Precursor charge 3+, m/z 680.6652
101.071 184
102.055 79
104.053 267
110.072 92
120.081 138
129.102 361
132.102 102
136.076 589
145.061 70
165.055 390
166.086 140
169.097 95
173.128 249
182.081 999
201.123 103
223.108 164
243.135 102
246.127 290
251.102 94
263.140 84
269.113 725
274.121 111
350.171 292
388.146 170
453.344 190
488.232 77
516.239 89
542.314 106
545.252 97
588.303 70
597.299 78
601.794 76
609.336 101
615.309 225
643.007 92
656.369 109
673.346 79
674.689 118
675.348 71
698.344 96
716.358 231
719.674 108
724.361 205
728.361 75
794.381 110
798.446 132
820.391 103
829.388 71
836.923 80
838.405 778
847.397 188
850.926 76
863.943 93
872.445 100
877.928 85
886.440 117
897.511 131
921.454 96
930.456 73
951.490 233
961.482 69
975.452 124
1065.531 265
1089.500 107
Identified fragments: 182.08 -> y(1), 269.11 -> y(2), 609.34 -> y(5), 724.36 -> y(6), 838.41 -> y(7), 951.49 -> y(8), 1065.53 -> y(9), 597.30 -> y(10)^2+, 145.06 -> b(2), 388.15 -> b(4), 516.24 -> b(5), 615.31 -> b(6), 716.36 -> b(7), 847.40 -> b(8), 975.45 -> b(9), 488.23 -> b(9)^2+, 1089.50 -> b(10), 545.25 -> b(10)^2+, 601.79 -> b(11)^2+, 794.38 -> b(14)^2+, 850.93 -> b(15)^2+, 886.44 -> b(16)^2+, 251.10 -> y(2)-H2O, 820.39 -> y(7)-H2O, 698.34 -> b(7)-H2O, 350.17 -> b(7)-NH3^2+, 829.39 -> b(8)-H2O, 877.93 -> b(16)-NH3^2+, 173.13 -> internal VT-CO, 201.12 -> internal VT, 101.07 -> immonium Q, 102.06 -> immonium E, 104.05 -> immonium M, 136.08 -> immonium Y
Candidate peptides: {"SGNEKVTMQNLNDRLASY": "confident"}
Modifications: none | Molecular formula: C84H138N26O31S | Calculated mass: 2038.9742 Da | Precursor mass error: -0.2 ppm | Explained intensity: 66% | Bond coverage: 15 of 17

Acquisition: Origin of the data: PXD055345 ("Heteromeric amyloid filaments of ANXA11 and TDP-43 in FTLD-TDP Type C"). The sample was obtained from Homo sapiens. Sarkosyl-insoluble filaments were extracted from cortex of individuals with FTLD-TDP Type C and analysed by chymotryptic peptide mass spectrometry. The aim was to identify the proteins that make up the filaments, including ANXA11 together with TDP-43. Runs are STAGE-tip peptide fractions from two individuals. Conditions of this sample: material: prefrontal cortex, sarkosyl-insoluble filament extract; clinical group: FTLD-TDP type C; extract: sarkosyl-insoluble, chymotrypsin digest; fraction: 3. The proteins underwent chymotrypsin digestion. Spectra were recorded on Q Exactive Plus using HCD fragmentation.